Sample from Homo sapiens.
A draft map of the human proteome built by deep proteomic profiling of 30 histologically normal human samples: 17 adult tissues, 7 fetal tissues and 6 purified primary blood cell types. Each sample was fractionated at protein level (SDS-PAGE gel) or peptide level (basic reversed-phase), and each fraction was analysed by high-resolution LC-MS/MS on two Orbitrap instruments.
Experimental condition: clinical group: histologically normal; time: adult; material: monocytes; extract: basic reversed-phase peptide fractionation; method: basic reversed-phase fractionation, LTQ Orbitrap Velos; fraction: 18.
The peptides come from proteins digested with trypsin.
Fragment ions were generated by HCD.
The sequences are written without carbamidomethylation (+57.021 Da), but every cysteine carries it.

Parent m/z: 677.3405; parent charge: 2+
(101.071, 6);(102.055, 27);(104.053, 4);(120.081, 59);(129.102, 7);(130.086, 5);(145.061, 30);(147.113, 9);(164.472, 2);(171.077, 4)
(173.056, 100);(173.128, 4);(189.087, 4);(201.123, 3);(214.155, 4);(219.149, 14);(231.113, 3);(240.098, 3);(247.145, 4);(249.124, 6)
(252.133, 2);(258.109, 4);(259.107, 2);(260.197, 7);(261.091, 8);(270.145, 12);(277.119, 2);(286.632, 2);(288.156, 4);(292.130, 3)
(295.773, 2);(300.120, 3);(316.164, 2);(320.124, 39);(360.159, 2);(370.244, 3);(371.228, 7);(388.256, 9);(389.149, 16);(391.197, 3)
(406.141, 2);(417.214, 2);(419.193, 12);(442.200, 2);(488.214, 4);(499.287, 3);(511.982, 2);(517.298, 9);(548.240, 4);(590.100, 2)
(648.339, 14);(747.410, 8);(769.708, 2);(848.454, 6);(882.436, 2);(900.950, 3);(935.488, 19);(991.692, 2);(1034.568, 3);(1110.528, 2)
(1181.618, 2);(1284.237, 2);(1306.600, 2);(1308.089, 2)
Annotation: 147.113: y1 +K; 260.197: y2 +L; 388.256: y3 +Q; 517.298: y4 +E; 648.339: y5 +M; 747.410: y6 +V; 848.454: y7 +T; 935.488: y8 +S; 1181.618: y10 +FV; 173.056: b1 +(carb)-E; 320.124: b2 +F; 419.193: b3 +V; 129.102: y1-H2O; 130.086: y1-NH3; 370.244: y3-H2O; 371.228: y3-NH3; 499.287: y4-H2O; 488.214: b4-H2O; 145.061: a1; 292.130: a2; 391.197: a3; 171.077: internal ST-H2O; 173.128: internal TV-CO; 189.087: internal ST; 201.123: internal TV; 219.149: internal FV-CO; 240.098: internal EQ-H2O; 247.145: internal FV; 258.109: internal EQ; 261.091: internal ME; 270.145: internal VST-H2O; 288.156: internal VST; 360.159: internal VME; 389.149: internal MEQ; 101.071: imm. Q; 102.055: imm. E; 104.053: imm. M; 120.081: imm. F
Candidate sequences:
- (carb)-EFVSTVMEQLK (firm)
Monoisotopic mass: 1352.6646 Da
Precursor error: +1.4 ppm
Bonds covered: 10 of 10
Stretches of unproven order: none